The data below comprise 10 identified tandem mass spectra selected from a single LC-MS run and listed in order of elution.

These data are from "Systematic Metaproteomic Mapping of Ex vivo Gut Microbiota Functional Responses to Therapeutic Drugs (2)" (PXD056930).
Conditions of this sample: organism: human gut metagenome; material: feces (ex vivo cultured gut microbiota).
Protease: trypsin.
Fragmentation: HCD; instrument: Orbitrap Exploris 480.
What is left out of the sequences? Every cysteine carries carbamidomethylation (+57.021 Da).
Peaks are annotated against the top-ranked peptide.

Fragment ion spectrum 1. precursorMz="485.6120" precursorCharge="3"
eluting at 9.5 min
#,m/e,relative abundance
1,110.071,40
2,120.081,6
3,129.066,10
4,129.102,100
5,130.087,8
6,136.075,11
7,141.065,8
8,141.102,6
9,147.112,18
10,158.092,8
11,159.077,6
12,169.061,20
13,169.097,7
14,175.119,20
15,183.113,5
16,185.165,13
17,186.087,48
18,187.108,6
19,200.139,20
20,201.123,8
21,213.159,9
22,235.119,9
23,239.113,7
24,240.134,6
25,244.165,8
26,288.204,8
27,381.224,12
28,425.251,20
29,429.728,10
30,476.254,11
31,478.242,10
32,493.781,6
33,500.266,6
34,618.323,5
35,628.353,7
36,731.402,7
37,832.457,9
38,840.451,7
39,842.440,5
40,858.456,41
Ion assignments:
129.102 y1-H2O
186.087 b2
858.456 y8
110.071 H immonium
169.061 b2-NH3
147.112 y1
381.224 y3
478.242 PGSVH internal
429.728 y8 2+
130.087 y1-NH3
158.092 a2
840.451 y8-H2O
493.781 y9 2+
Candidates, best first:
1. GQVLAKPGSVHPHK	strong

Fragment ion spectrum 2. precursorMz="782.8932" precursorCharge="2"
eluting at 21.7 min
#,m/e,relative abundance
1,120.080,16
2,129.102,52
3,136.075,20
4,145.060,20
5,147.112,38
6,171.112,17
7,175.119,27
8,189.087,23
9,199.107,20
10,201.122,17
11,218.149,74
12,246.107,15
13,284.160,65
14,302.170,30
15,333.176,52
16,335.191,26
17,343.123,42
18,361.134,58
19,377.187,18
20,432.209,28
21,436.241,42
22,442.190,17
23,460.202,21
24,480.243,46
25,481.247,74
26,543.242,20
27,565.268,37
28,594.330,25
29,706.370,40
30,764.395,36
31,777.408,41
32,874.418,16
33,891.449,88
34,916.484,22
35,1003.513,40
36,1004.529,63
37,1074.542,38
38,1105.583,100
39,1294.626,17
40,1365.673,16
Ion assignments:
1105.583 y11
891.449 y9
1004.529 y10
361.134 b4
129.102 y1-H2O
343.123 b4-H2O
436.241 y4
777.408 y8
706.370 y7
147.112 y1
432.209 a5
335.191 y3
189.087 TS internal
460.202 b5
145.060 b2
543.242 b6-H2O
201.122 VT internal
442.190 b5-H2O
874.418 y9-NH3
246.107 b3
Candidates, best first:
1. SGTDVTLNAGNVTSTK	very strong

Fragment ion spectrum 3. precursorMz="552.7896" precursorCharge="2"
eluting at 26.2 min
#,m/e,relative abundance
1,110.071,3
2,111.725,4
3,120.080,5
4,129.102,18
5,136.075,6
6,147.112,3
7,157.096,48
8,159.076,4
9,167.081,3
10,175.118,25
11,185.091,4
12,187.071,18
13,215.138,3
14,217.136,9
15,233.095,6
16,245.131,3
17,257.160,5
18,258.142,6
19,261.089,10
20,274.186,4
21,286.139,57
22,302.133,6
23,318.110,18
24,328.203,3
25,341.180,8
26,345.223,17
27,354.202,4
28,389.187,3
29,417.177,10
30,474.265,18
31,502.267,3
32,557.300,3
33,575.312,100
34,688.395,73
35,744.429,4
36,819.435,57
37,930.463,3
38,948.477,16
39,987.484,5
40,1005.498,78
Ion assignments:
575.312 y5
1005.498 y9
688.395 y6
819.435 y7
286.139 b3
157.096 b2
175.118 y1
129.102 a2
318.110 GEM internal
187.071 GE internal
474.265 y4
345.223 y3
948.477 y8
261.089 EM internal
417.177 b4
217.136 MI-CO internal
233.095 EM-CO internal
258.142 a3
302.133 TEA internal
987.484 y9-H2O
257.160 y2-NH3
159.076 GE-CO internal
274.186 y2
389.187 a4
930.463 b9
215.138 IT internal
245.131 MI internal
557.300 y5-H2O
Candidates, best first:
1. VGEMITEAVR	very strong

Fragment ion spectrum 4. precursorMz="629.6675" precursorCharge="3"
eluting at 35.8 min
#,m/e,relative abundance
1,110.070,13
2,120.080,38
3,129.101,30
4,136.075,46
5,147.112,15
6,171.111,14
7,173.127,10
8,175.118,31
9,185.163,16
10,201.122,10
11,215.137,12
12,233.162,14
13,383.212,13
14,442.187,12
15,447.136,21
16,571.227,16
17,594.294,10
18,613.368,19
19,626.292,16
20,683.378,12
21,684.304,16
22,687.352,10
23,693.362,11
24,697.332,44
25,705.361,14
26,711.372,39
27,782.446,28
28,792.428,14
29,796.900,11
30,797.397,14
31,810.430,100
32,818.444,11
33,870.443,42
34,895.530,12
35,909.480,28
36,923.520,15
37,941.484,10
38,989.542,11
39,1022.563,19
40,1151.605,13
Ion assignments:
136.075 Y immonium
870.443 y7
175.118 y1
613.368 y5
705.361 b6
818.444 b7
687.352 b6-H2O
941.484 y8
Candidates, best first:
1. YRNALSLQAPCPDIIR	strong

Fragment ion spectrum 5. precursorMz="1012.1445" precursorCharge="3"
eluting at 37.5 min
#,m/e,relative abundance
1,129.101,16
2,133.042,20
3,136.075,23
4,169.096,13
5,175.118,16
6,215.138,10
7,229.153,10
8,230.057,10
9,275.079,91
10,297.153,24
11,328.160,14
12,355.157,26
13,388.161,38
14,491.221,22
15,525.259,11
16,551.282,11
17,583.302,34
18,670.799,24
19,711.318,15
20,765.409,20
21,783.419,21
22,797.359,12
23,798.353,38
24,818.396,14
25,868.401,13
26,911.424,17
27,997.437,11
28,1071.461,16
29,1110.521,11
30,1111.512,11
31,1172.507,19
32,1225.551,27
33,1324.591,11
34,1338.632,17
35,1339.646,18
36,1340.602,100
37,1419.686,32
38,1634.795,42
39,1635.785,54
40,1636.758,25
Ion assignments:
1340.602 y13
798.353 y8
1225.551 y12-H2O
670.799 y13 2+
136.075 Y immonium
133.042 C(cam) immonium
1172.507 y11
911.424 y9
175.118 y1
1071.461 y10
711.318 y7
1324.591 b12
1110.521 b21-NH3 2+
Candidates, best first:
1. YTCSSTDANKPVSLGIPATCLSGGGAMYR	strong

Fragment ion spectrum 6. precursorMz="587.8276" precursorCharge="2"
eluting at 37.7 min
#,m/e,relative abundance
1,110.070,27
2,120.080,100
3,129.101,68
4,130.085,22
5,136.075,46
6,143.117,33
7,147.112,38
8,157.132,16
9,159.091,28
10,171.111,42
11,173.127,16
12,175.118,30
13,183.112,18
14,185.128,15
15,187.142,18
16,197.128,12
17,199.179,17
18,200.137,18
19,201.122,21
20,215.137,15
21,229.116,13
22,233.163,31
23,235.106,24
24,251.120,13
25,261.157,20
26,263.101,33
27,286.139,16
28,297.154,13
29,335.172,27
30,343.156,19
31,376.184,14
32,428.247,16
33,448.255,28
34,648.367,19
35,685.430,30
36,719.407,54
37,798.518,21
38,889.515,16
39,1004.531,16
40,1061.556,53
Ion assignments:
129.101 y1-H2O
719.407 y7
1061.556 y11
171.111 b2
147.112 y1
143.117 a2
448.255 y4
335.172 y3
130.085 y1-NH3
648.367 y6
343.156 b4
1004.531 y10
889.515 y9
286.139 b3
Candidates, best first:
1. IGDGIATVIGMK	very strong

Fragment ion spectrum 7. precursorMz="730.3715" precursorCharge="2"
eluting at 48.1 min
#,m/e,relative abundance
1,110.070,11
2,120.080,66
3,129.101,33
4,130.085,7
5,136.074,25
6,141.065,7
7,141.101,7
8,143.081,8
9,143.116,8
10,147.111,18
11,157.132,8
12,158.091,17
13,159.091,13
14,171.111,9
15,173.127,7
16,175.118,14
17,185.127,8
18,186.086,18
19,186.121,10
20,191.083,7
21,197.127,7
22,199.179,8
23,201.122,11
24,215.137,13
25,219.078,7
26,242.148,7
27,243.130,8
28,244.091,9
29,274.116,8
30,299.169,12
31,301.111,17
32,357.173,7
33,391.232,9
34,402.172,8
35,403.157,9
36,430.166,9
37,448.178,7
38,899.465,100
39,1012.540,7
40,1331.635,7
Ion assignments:
899.465 y8
120.080 F immonium
186.086 b2
158.091 a2
301.111 b3
175.118 y1
159.091 W immonium
430.166 b4-H2O
185.127 AL internal
157.132 AL-CO internal
448.178 b4
1012.540 y9
Candidates, best first:
1. QGDFIPEALAWGR	strong

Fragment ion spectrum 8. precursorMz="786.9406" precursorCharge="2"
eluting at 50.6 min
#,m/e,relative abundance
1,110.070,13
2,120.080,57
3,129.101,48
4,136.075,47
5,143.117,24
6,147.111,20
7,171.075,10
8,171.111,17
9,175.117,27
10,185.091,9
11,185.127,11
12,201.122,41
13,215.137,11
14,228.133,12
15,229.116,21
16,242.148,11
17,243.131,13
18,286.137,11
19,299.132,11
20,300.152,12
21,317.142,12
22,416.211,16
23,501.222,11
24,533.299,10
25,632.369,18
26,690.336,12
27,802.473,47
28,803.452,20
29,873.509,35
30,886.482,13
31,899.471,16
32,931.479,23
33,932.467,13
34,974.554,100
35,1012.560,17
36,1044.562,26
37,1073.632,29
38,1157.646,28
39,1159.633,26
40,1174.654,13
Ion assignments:
1157.646 y10
175.117 y1
1044.562 y9
931.479 y8
416.211 b4
317.142 b3
690.336 y6
299.132 b3-H2O
171.075 b2-H2O
Candidates, best first:
1. STQVLLQIAEDTVR	strong

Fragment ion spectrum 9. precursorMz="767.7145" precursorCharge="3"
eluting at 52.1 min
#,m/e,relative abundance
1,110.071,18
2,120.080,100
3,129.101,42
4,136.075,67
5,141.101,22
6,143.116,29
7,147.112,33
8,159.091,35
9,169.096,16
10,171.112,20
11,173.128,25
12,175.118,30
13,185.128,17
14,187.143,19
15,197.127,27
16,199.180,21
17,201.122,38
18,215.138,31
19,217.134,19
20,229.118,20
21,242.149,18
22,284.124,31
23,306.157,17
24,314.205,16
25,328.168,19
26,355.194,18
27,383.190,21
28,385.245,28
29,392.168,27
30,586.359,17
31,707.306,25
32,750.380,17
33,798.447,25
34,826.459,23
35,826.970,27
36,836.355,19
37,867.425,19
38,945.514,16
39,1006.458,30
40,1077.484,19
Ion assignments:
201.122 b2
159.091 W immonium
284.124 PAD internal
175.118 y1
1006.458 y9
385.245 b4
392.168 y3
707.306 y6
173.128 a2
1077.484 y10
836.355 y7
242.149 AGL internal
314.205 b3
Candidates, best first:
1. LSIAIPADQEWAGLESLDGCR	strong

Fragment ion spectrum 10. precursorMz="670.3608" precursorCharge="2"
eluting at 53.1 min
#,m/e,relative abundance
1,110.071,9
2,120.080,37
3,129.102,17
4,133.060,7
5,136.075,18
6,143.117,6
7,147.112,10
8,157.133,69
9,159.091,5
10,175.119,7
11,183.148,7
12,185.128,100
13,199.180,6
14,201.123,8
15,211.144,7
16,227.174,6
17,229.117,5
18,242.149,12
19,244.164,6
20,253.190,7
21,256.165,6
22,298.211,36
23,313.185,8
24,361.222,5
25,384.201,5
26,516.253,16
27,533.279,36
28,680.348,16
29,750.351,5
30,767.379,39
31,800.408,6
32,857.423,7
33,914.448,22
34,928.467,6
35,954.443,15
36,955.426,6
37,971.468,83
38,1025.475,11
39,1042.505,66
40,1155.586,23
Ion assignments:
185.128 b2
971.468 y8
157.133 a2
1042.505 y9
767.379 y6
120.080 F immonium
533.279 y4
298.211 b3
1155.586 y10
914.448 y7
516.253 y4-NH3
680.348 y5
954.443 y8-NH3
242.149 LAG internal
1025.475 y9-NH3
133.060 y1
227.174 LL internal
199.180 LL-CO internal
750.351 y6-NH3
Candidates, best first:
1. ALLAGFSFPFRN	very strong